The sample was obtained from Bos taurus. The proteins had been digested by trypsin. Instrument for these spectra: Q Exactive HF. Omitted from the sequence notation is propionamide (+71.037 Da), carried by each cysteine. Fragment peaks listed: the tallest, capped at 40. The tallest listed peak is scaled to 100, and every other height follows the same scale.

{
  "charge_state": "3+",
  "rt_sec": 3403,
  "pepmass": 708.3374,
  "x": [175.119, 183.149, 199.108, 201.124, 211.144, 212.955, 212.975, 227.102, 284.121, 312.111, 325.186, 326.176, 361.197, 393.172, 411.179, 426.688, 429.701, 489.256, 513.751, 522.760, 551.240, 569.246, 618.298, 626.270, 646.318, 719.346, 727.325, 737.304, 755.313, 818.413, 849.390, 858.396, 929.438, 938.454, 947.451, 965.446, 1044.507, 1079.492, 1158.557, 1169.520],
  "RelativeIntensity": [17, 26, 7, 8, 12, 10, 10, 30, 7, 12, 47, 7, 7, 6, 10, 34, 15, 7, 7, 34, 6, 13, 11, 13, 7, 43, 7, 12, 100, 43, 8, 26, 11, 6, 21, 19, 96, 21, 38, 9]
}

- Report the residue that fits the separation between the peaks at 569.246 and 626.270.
  With a residue mass of 57.021, glycine (G) matches the gap of 57.024.

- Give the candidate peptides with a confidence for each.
  HCVSAGEPINPEVTEQWR
Confidence: confident

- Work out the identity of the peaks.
  * 175.12 = y1
* 361.20 = y2
* 489.26 = y3
* 618.30 = y4
* 719.35 = y5
* 818.41 = y6
* 947.45 = y7
* 1044.51 = y8
* 522.76 = y8 2+
* 1158.56 = y9
* 312.11 = b2
* 411.18 = b3
* 569.25 = b5
* 626.27 = b6
* 755.31 = b7
* 426.69 = b8 2+
* 965.45 = b9
* 1079.49 = b10
* 929.44 = y7-H2O
* 513.75 = y8-H2O 2+
* 393.17 = b3-H2O
* 551.24 = b5-H2O
* 737.30 = b7-H2O
* 183.15 = PI-CO internal
* 199.11 = EP-CO internal
* 201.12 = VT internal
* 211.14 = PI internal
* 227.10 = EP internal
* 284.12 = GEP internal
* 325.19 = PIN internal

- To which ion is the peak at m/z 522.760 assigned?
  m/z 522.760 is identified as y8 2+, representing the last 8 residues (PEVTEQWR), charge 2+.

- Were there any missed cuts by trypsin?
  No site was missed.

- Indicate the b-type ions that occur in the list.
  b2, b3, b5, b6, b7, b8, b9 and b10.